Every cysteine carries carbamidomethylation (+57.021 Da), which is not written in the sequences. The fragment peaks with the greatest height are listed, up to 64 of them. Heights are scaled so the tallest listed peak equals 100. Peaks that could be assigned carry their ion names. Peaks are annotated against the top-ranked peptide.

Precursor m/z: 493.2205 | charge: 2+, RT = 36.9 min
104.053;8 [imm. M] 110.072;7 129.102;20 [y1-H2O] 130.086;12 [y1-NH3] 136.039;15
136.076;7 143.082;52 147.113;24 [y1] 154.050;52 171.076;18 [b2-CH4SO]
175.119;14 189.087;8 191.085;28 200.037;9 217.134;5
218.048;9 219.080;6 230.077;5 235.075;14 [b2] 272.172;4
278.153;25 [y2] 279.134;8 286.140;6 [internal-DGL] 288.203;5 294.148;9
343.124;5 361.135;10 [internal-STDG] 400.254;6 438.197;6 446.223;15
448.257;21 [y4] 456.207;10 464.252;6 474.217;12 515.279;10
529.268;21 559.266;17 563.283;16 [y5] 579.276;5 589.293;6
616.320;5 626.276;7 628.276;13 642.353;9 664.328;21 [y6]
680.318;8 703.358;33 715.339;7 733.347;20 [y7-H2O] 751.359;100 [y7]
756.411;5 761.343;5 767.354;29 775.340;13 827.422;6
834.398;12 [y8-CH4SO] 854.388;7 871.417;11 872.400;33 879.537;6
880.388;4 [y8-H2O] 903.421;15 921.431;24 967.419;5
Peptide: SM(ox)STDGLMK
Probability: 99%
Mods: oxidation on M2
Molecular formula: C38H68N10O16S2
Monoisotopic mass: 984.4256 Da
Matched intensity: 35%
Bonds covered: 6 of 8
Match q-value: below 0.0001
Stretches of unproven order: S1-M2, G6-L7

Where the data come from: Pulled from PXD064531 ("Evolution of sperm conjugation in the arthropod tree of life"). Sample conditions: organism: Cuerna striata; material: spermatostyles (pooled from several males); extract: SDS-PAGE gel slice, in-gel tryptic digest; fraction: gel slice 2. The peptides come from proteins digested with trypsin. Measured on Orbitrap Fusion Lumos.